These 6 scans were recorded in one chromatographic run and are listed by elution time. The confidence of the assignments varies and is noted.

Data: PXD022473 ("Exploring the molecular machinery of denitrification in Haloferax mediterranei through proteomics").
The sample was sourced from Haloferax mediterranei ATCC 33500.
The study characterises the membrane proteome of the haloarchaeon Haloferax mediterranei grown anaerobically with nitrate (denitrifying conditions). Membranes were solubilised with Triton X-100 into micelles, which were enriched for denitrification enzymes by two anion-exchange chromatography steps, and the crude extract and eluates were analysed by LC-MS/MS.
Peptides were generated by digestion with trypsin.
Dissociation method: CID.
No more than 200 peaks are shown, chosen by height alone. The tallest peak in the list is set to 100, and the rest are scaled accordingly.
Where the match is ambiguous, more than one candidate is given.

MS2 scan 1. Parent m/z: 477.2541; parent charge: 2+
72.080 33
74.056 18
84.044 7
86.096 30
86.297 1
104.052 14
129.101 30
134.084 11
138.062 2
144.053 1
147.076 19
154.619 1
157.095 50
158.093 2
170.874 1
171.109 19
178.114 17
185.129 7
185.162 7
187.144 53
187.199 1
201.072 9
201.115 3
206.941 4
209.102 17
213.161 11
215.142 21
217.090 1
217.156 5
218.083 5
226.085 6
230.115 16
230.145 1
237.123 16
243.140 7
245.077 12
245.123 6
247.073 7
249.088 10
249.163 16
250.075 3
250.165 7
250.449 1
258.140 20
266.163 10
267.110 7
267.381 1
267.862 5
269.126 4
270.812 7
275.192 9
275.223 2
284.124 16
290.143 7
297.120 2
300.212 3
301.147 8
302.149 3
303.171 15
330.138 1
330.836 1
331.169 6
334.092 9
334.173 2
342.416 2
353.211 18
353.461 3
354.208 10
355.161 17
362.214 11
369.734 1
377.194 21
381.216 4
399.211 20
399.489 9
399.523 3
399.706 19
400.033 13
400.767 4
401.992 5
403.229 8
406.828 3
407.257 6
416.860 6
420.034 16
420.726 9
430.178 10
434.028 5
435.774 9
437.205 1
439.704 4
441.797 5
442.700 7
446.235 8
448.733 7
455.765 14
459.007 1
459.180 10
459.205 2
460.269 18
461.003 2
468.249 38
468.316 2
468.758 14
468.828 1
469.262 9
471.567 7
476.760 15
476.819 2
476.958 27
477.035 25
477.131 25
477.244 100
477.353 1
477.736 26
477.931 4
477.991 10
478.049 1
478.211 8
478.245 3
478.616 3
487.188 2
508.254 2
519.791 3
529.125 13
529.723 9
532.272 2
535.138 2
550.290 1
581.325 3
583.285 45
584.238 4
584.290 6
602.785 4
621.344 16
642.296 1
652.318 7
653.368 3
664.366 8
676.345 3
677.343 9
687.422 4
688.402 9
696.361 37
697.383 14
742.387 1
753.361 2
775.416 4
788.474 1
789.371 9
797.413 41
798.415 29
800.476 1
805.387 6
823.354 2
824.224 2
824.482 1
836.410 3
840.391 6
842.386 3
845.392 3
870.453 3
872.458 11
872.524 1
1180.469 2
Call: GVTIDIAHQ
Assignment confidence: fairly confident, 95%
Mods: none | Source protein: Elongation factor 1-alpha (tef1A, I3R1H3)
Peak annotations: Imm-V 72.080; Imm-Q-NH3 84.044; Imm-L/I 86.096; a2 129.101; y1 147.076; b2 157.095; a3 230.145; b3 258.140; y2-NH3 267.110; b4-H2O 353.211; y7 2+ 399.211; y4 468.249; b6-H2O 581.325; y5 583.285; y5 isotope 584.290; y6 696.361; y7 797.413; y7 isotope 798.415

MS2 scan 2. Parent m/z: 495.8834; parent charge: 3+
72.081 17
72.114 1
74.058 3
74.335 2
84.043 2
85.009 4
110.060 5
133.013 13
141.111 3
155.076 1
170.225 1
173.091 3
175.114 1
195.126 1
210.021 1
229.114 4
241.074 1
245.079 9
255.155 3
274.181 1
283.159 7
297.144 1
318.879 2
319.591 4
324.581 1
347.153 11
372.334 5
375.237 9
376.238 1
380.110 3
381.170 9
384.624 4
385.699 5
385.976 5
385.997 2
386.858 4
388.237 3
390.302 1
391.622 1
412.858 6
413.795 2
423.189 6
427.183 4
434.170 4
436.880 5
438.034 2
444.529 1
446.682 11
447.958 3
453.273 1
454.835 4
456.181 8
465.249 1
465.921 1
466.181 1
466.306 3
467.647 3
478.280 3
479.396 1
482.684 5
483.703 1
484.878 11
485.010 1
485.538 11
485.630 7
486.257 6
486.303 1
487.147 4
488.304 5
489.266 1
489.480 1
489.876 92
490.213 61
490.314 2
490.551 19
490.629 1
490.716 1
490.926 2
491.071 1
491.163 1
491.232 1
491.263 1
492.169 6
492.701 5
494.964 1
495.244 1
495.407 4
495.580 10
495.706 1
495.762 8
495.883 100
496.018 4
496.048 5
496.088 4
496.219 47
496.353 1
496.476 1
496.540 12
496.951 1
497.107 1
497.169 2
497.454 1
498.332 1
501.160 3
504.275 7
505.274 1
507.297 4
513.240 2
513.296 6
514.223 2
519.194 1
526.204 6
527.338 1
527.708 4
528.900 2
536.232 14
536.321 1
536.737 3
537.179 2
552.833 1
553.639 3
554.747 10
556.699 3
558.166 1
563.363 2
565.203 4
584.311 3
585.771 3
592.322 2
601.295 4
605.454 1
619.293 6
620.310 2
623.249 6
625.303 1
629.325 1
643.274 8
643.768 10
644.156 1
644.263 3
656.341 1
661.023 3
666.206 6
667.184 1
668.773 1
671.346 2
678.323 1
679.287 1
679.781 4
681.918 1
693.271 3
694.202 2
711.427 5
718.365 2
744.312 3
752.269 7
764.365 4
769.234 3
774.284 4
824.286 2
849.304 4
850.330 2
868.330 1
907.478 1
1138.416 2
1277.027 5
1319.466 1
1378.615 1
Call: EADVSDLVDETVR and a calcium ion in place of two protons (+37.947 Da), position not fixed by the fragments
Assignment confidence: tentative, 50%
Could also be: other - tentative, 50%
Peak annotations: Imm-V 72.081; Imm-T 74.058; Imm-E-H2O 84.043; a2 173.091; y2 274.181; y3 375.237; y3 isotope 376.238; y8-H2O 2+ 483.703; y4-H2O 486.257; precursor-H2O 3+ 489.876; precursor-H2O 3+ isotope 490.213; precursor-H2O 3+ 2nd isotope 490.551; precursor 3+ 495.883; y4 504.275; y4 isotope 505.274; y9 2+ 536.232; y9 2+ isotope 536.737; y10 2+ 585.771; y5-H2O 601.295; y5 619.293; y11 2+ 643.274; y6 718.365

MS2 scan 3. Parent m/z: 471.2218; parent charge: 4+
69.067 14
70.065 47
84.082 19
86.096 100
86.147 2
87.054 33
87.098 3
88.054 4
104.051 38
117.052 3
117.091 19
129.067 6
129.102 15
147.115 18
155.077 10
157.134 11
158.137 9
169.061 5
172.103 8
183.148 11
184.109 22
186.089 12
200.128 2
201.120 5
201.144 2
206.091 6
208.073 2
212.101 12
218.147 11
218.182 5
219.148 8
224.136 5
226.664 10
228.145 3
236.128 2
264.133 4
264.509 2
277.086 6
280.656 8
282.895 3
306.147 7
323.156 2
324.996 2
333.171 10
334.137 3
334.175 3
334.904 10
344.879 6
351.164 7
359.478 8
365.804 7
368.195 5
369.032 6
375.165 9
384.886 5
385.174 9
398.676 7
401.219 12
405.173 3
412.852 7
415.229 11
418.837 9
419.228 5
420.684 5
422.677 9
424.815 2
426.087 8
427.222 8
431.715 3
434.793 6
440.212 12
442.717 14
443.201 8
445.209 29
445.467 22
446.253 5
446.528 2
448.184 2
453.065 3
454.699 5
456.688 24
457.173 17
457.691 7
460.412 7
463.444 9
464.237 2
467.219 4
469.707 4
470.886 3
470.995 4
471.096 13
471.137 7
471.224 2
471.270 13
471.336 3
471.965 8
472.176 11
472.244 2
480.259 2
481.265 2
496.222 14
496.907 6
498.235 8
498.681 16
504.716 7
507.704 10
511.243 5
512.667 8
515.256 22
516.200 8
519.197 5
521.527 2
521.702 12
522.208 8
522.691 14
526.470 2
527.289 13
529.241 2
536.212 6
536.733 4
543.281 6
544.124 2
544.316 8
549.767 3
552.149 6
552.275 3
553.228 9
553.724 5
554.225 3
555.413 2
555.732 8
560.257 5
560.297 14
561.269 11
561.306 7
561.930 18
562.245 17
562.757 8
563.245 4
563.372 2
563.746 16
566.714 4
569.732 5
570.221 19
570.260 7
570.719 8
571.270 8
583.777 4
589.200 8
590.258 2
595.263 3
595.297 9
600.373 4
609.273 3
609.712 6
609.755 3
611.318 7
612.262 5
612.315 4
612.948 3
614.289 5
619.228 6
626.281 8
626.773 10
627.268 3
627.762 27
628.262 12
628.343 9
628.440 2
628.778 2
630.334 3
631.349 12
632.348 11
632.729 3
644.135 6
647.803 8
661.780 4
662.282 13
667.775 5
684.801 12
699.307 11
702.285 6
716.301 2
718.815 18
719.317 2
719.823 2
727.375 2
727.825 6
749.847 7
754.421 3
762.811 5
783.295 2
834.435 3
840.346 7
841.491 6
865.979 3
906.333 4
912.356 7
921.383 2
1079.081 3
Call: NPGVFLMDEPLANLDAK with a calcium ion in place of two protons (+37.947 Da); the site is not settled
Assignment confidence: fairly confident, 90%
Source protein: ABC-type D-xylose/L-arabinose transporter (malK, I3R823)
Peak annotations: Imm-P 70.065; Imm-L/I 86.096; a1 87.054; Imm-M 104.051; y1-H2O 129.102; y1 147.115; a2 184.109; y2-NH3 201.120; b2 212.101; y2 218.147; y5 2+ 280.656; y3 333.171; y3 isotope 334.175; b4-NH3 351.164; b4 368.195; y4 446.253; b5-NH3 498.235; b5 515.256; y5-NH3 543.281; y5 560.297; y5 isotope 561.306; y10 2+ 562.245; b6-NH3 611.318; y11 2+ 627.762; y11 2+ isotope 628.262; b6 628.343; y6 631.349; y8 841.491; b8 912.356

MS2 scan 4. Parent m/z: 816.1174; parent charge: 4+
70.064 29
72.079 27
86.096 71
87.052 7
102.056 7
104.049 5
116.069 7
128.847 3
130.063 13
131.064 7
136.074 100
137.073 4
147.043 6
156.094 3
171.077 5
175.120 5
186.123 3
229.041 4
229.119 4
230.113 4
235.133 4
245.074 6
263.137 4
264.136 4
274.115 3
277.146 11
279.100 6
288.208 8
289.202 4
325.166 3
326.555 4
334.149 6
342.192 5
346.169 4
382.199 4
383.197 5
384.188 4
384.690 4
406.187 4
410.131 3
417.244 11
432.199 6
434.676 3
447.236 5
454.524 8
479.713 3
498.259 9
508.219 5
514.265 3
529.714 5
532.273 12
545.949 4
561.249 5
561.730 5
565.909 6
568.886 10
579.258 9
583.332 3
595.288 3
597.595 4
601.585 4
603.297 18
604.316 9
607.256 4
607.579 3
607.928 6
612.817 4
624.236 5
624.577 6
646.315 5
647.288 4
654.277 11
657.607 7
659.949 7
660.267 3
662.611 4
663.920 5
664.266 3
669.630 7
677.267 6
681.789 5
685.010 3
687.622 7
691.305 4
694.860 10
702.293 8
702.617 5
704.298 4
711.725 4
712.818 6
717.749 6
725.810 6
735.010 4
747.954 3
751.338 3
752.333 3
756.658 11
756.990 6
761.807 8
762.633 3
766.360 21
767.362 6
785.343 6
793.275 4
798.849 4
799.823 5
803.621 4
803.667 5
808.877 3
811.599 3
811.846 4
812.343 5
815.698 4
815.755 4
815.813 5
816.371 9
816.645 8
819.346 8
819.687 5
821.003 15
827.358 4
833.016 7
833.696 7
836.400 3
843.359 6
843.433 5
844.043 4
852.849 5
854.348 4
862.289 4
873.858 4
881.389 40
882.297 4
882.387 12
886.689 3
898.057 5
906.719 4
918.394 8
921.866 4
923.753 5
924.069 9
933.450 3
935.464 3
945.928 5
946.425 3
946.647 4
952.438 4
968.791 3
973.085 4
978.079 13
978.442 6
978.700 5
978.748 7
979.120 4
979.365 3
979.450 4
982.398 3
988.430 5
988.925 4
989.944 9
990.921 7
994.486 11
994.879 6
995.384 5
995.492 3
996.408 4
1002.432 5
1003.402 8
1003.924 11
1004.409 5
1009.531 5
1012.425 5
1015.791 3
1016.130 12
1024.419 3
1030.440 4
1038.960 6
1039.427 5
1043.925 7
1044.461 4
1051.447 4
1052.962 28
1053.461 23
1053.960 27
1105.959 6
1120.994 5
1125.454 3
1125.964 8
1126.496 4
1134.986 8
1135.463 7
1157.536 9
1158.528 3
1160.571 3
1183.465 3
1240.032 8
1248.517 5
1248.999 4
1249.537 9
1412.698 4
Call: ESLYNQANQIAHDEAPWVYLDYADELR with a potassium ion in place of a proton (+37.956 Da) (unlocalised)
Assignment confidence: tentative, 40%
Could also be: other - tentative, 60%
Peak annotations: Imm-P 70.064; Imm-V 72.079; Imm-L/I 86.096; Imm-E 102.056; Imm-Y 136.074; y1 175.120; internal LD 229.119; internal DE 245.074; internal VY 263.137; y2 288.208; y3 417.244; y7-H2O 2+ 432.199; y4-H2O 514.265; y4 532.273; y5 603.297; b12 2+ 704.298; b13 2+ 761.807; y6 766.360; y6 isotope 767.362; precursor-H2O 4+ 811.599; precursor-NH3 4+ 811.846; b15-H2O 2+ 852.849; y7 881.389; y7 isotope 882.387; y8 994.486; y8 isotope 995.492; b18-NH3 2+ 1044.461; b18 2+ 1052.962; b18 2+ isotope 1053.461; b18 2+ 2nd isotope 1053.960; b19-NH3 2+ 1125.964; y9 1157.536; b21-NH3 2+ 1240.032

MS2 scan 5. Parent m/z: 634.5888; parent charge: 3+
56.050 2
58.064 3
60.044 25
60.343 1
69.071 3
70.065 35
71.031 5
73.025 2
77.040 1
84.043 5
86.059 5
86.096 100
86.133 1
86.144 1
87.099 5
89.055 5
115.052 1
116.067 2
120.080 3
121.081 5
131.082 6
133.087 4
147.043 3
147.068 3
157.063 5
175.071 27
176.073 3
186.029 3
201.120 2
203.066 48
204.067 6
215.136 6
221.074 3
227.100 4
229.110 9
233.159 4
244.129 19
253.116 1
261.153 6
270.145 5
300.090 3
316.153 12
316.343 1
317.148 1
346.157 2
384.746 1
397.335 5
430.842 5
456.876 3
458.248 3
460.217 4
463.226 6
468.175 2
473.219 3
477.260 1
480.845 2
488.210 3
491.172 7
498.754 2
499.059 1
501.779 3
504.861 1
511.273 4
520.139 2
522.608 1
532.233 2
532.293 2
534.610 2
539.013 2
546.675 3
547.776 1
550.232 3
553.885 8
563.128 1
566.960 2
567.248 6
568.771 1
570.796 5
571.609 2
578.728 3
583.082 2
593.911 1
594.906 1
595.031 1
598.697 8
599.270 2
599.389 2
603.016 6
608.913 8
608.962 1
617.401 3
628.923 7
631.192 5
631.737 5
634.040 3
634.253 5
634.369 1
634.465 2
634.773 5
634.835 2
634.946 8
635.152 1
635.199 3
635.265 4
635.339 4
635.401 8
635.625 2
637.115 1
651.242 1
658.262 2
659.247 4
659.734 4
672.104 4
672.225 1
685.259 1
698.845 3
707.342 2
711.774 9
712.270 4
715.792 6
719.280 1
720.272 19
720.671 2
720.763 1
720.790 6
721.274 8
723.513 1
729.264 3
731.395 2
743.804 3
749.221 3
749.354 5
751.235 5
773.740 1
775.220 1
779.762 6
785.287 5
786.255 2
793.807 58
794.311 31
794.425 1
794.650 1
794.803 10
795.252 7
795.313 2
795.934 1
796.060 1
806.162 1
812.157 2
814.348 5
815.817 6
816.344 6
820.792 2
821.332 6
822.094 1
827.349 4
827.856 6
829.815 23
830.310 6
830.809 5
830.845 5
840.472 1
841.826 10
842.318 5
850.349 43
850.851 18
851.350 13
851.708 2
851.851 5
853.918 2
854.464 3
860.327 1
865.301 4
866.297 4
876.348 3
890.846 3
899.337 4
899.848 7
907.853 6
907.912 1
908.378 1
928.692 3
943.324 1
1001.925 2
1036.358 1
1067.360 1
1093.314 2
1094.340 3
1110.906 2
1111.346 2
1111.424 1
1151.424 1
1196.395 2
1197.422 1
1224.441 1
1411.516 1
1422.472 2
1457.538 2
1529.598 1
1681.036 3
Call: SDIFSQLMDYAGYEPQ and a calcium ion in place of two protons (+37.947 Da), position not fixed by the fragments
Assignment confidence: doubtful, 25%
Could also be: other - leaning, 75%
Peak annotations: a1 60.044; Imm-P 70.065; Imm-Q-NH3 84.043; Imm-L/I 86.096; Imm-L/I isotope 87.099; Imm-F 120.080; a2 175.071; a2 isotope 176.073; b2 203.066; b2 isotope 204.067; y2-NH3 227.100; y2 244.129; b3 316.153; b4 463.226; b5-H2O 532.233; precursor-NH3 3+ 628.923; y5 631.192; y7 865.301; y7 isotope 866.297; y9-NH3 1094.340; y10 1224.441

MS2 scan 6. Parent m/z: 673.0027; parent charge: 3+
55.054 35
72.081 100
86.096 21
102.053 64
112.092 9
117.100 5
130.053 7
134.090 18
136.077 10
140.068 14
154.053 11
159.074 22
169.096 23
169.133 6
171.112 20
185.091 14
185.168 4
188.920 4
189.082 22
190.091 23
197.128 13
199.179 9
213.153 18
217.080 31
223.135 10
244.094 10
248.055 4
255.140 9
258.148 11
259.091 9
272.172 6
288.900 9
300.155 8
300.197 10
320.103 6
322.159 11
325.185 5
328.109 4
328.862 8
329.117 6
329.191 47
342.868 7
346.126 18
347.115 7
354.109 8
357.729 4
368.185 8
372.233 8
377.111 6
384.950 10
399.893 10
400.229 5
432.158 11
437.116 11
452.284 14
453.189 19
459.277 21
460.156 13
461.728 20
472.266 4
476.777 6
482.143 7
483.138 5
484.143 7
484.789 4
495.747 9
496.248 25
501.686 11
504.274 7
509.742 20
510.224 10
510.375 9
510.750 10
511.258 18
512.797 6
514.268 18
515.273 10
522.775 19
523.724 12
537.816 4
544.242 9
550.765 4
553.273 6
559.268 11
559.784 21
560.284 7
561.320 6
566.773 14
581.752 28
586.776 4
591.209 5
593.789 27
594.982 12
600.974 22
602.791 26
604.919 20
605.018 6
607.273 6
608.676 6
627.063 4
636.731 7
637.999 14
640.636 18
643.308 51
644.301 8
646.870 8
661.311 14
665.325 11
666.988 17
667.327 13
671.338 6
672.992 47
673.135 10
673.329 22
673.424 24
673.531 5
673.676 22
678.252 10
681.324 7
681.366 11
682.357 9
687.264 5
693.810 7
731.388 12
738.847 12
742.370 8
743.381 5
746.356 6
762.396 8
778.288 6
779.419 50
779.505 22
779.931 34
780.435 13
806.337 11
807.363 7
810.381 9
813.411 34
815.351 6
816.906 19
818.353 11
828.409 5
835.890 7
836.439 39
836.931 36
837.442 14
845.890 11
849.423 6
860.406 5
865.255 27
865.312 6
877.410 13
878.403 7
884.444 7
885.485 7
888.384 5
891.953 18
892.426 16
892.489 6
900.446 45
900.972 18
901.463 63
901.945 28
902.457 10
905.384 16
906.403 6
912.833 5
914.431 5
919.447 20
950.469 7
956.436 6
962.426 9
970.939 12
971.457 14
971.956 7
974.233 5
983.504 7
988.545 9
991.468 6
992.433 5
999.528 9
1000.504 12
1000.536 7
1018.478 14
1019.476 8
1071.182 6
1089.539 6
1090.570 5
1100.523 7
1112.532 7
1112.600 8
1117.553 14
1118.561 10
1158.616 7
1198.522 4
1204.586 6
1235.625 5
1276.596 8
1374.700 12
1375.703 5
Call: unassigned